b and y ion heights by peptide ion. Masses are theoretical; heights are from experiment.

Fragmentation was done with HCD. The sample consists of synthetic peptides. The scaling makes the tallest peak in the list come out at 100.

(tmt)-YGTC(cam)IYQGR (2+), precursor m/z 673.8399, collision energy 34
mass:175.119 i:71 label:y1
mass:232.140 i:10 label:y2
mass:360.199 i:7 label:y3
mass:393.234 i:44 label:b1
mass:450.255 i:18 label:b2
mass:523.262 i:16 label:y4
mass:551.303 i:24 label:b3
mass:636.346 i:17 label:y5
mass:711.333 i:86 label:b4
mass:824.417 i:100 label:b5
mass:897.425 i:14 label:y7
mass:954.446 i:83 label:y8
mass:987.481 i:43 label:b6
mass:1115.539 i:19 label:b7
mass:1172.561 i:28 label:b8

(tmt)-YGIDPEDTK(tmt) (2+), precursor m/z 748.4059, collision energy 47
mass:376.276 i:40 label:y1
mass:393.234 i:68 label:b1
mass:450.255 i:100 label:b2
mass:477.323 i:76 label:y2
mass:563.339 i:21 label:b3
mass:592.350 i:15 label:y3
mass:678.366 i:61 label:b4
mass:721.393 i:5 label:y4
mass:818.446 i:29 label:y5
mass:933.473 i:1 label:y6
mass:1019.488 i:2 label:b7
mass:1103.578 i:1 label:y8

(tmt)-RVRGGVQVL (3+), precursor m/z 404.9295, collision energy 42
mass:132.102 i:36 label:y1
mass:193.639 i:3 label:b1 2+
mass:231.170 i:6 label:y2
mass:321.224 i:8 label:b3 2+
mass:349.735 i:8 label:b4 2+
mass:378.246 i:60 label:b5 2+
mass:386.271 i:6 label:b1
mass:427.780 i:100 label:b6 2+
mass:485.340 i:3 label:b2
mass:491.809 i:34 label:b7 2+
mass:755.484 i:4 label:b5
mass:854.552 i:5 label:b6
mass:982.611 i:1 label:b7

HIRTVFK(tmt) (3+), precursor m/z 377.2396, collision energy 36
mass:204.129 i:22 label:b3 2+
mass:251.150 i:26 label:b2
mass:254.653 i:19 label:b4 2+
mass:262.176 i:4 label:y2 2+
mass:304.187 i:5 label:b5 2+
mass:376.276 i:100 label:y1
mass:377.722 i:37 label:b6 2+
mass:407.251 i:8 label:b3
mass:440.284 i:21 label:y5 2+
mass:496.826 i:83 label:y6 2+
mass:508.299 i:18 label:b4
mass:523.344 i:82 label:y2
mass:607.367 i:12 label:b5
mass:622.413 i:21 label:y3
mass:723.460 i:24 label:y4
mass:754.436 i:4 label:b6

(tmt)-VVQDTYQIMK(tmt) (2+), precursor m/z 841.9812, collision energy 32
mass:329.239 i:100 label:b1
mass:376.276 i:77 label:y1
mass:428.307 i:58 label:b2
mass:507.316 i:59 label:y2
mass:556.366 i:28 label:b3
mass:620.400 i:39 label:y3
mass:671.393 i:71 label:b4
mass:748.459 i:27 label:y4
mass:772.440 i:28 label:b5
mass:911.522 i:20 label:y5
mass:935.504 i:27 label:b6
mass:1012.570 i:49 label:y6
mass:1063.562 i:55 label:b7
mass:1127.597 i:28 label:y7
mass:1176.646 i:34 label:b8
mass:1255.655 i:34 label:y8
mass:1307.687 i:16 label:b9
mass:1354.724 i:44 label:y9

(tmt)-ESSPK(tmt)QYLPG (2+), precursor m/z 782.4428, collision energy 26
mass:173.092 i:3 label:y2
mass:359.213 i:2 label:b1
mass:533.277 i:2 label:b3
mass:558.327 i:3 label:b6 2+
mass:639.858 i:17 label:b7 2+
mass:696.400 i:100 label:b8 2+
mass:744.927 i:2 label:b9 2+
mass:1205.673 i:1 label:y9

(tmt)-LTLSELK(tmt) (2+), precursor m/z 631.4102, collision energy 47
mass:343.254 i:100 label:b1
mass:376.276 i:75 label:y1
mass:444.302 i:82 label:b2
mass:489.360 i:45 label:y2
mass:557.386 i:32 label:b3
mass:618.402 i:16 label:y3
mass:644.418 i:29 label:b4
mass:705.434 i:28 label:y4
mass:773.461 i:33 label:b5
mass:818.518 i:11 label:y5
mass:886.545 i:5 label:b6
mass:919.566 i:11 label:y6

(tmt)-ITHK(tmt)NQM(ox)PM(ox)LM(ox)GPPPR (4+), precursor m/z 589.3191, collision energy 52
mass:175.119 i:64 label:y1
mass:233.642 i:7 label:y4 2+
mass:262.153 i:5 label:y5 2+
mass:272.172 i:29 label:y2
mass:291.184 i:48 label:b3 2+
mass:313.544 i:33 label:b4 3+
mass:343.254 i:67 label:b1
mass:351.559 i:93 label:b5 3+
mass:369.224 i:61 label:y3
mass:394.245 i:65 label:b6 3+
mass:443.257 i:11 label:b7 3+
mass:444.302 i:100 label:b2
mass:466.277 i:55 label:y4
mass:469.813 i:68 label:b4 2+
mass:523.299 i:93 label:y5
mass:526.834 i:90 label:b5 2+
mass:581.361 i:21 label:b3
mass:590.864 i:56 label:b6 2+
mass:664.381 i:7 label:b7 2+

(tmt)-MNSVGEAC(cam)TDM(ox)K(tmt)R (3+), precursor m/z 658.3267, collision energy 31
mass:175.119 i:48 label:y1
mass:266.692 i:14 label:y2 2+
mass:340.210 i:100 label:y3 2+
mass:361.211 i:28 label:b1
mass:397.723 i:3 label:y4 2+
mass:475.254 i:14 label:b2
mass:562.286 i:24 label:b3
mass:563.781 i:41 label:y7 2+
mass:656.813 i:10 label:y9 2+
mass:661.354 i:34 label:b4
mass:706.347 i:3 label:y10 2+
mass:718.376 i:31 label:b5
mass:749.863 i:17 label:y11 2+
mass:806.885 i:28 label:y12 2+
mass:847.418 i:72 label:b6
mass:899.931 i:31 label:b12 2+
mass:918.455 i:34 label:b7
mass:1078.486 i:10 label:b8
mass:1294.561 i:59 label:b10

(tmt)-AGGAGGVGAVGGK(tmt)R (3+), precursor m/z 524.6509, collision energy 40
mass:175.119 i:100 label:y1
mass:301.207 i:41 label:b1
mass:323.714 i:6 label:y4 2+
mass:373.248 i:7 label:y5 2+
mass:415.250 i:6 label:b3
mass:437.277 i:15 label:y7 2+
mass:486.287 i:9 label:b4
mass:543.309 i:11 label:b5
mass:543.833 i:14 label:y10 2+
mass:579.351 i:10 label:y11 2+
mass:600.330 i:71 label:b6
mass:607.862 i:14 label:y12 2+
mass:636.373 i:69 label:y13 2+
mass:646.420 i:20 label:y4
mass:699.399 i:55 label:b7
mass:745.488 i:15 label:y5
mass:756.420 i:31 label:b8
mass:827.457 i:28 label:b9
mass:873.547 i:17 label:y7
mass:1086.658 i:11 label:y10

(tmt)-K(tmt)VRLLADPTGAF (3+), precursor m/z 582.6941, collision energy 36
mass:166.086 i:22 label:y1
mass:237.123 i:4 label:y2
mass:294.218 i:2 label:b1 2+
mass:343.752 i:2 label:b2 2+
mass:421.802 i:1 label:b3 2+
mass:534.887 i:2 label:b5 2+
mass:570.405 i:4 label:b6 2+
mass:627.919 i:100 label:b7 2+
mass:676.445 i:11 label:b8 2+
mass:726.969 i:7 label:b9 2+
mass:755.479 i:28 label:b10 2+
mass:790.998 i:7 label:b11 2+
mass:1254.830 i:2 label:b7

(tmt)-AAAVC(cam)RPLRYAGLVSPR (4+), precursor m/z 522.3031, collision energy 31
mass:359.204 i:33 label:y3
mass:429.745 i:33 label:b6 2+
mass:443.282 i:67 label:b3
mass:458.272 i:67 label:y4
mass:542.350 i:33 label:b4
mass:605.680 i:100 label:b15 3+
mass:614.862 i:100 label:y11 2+
mass:628.378 i:33 label:y6